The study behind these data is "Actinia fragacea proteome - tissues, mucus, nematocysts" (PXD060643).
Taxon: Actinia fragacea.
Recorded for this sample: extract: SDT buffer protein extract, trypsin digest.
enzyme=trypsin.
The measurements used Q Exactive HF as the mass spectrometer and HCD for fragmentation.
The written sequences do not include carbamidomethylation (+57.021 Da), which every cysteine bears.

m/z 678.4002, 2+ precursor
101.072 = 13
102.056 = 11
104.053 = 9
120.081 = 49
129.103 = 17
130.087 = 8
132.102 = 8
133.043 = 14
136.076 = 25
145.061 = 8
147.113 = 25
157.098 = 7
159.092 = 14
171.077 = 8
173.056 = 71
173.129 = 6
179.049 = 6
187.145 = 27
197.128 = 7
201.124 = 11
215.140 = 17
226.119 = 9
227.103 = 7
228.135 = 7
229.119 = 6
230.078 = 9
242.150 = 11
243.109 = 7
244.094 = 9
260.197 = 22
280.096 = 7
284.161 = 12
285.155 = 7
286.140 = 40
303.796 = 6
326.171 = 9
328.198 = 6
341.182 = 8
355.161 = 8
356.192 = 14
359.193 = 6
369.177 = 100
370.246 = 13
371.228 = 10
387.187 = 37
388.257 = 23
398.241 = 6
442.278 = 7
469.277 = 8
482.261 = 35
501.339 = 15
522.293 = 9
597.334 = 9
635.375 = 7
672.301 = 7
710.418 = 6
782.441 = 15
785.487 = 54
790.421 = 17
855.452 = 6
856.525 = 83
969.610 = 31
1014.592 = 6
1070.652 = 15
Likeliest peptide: (carb)-ELTIAGNLIQIK 90%
Precursor mass error: +2.8 ppm; Cleavages seen: 9 of 11; Protein: Uncharacterized protein LOC116295612 (LOC116295612, A0A6P8I3E8); Residues: 69-80; Neutral mass: 1354.786 Da; Residues the ladder does not order: G6-L8
Ion assignments: b3-H2O = 369.18, y8 = 856.53, b1 = 173.06, y7 = 785.49, b2 = 286.14, b3 = 387.19, b4-H2O = 482.26, y9 = 969.61, int(LT-CO) = 187.15, y1 = 147.11, y3 = 388.26, y2 = 260.20, int(LT) = 215.14, y1-H2O = 129.10, y4 = 501.34, y10 = 1070.65, int(IAGN) = 356.19, y3-H2O = 370.25, immonium Q = 101.07, int(IQ) = 242.15, immonium E = 102.06, y3-NH3 = 371.23, a1 = 145.06, int(NLIQ) = 469.28, y1-NH3 = 130.09, int(GNL) = 285.16, int(AGN) = 243.11, int(NL) = 228.14, int(LT-H2O) = 197.13, b8 = 855.45, int(GNLI) = 398.24, a3 = 359.19